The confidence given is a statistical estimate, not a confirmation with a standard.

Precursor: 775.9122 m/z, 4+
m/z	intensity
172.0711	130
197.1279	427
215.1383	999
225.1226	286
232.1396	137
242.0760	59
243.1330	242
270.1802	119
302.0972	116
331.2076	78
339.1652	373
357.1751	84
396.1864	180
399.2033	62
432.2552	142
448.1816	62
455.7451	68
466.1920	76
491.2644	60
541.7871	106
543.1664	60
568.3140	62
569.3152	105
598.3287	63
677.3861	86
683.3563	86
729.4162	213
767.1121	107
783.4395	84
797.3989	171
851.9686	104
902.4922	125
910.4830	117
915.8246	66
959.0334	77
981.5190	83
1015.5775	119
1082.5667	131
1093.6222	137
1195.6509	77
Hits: {"ELNGSDDALGVLITHGTLVITALNNHTVGR": "very high"}
Modifications: none
Chemical formula: C133H222N40O45
Share of listed intensity explained: 87%
From protein: Brother of CDO (BOC, Q9BWV1)
Protein's organism: Homo sapiens
Order not fixed by the main ion series: E1-L2, G4-A8, G10-V11, G16-V19, G29-R30
Peak identities:
215.14  a2
339.17  b3-H2O
225.12  b2-H2O
243.13  b2
729.42  y21³⁺
396.19  b4-H2O
797.40  y7
432.26  y4
232.14  y2
1093.62  y21²⁺
1082.57  y10
172.07  internal-NG
902.49  y17²⁺
1015.58  y19²⁺
270.18  internal-LGV
910.48  y8
302.10  internal-DDA
767.11  y22³⁺
541.79  y10²⁺
569.32  y5
851.97  y16²⁺
677.39  y19³⁺
683.36  y6
357.18  b3
783.44  y15²⁺
981.52  y9
331.21  y3
1195.65  y11
959.03  y18²⁺
455.75  y8²⁺
598.33  y11²⁺
568.31  y16³⁺
399.20  y7²⁺
491.26  y9²⁺

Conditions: The sample material stems from Homo sapiens. Protein digestion was performed with trypsin. Precursor fragmentation: HCD.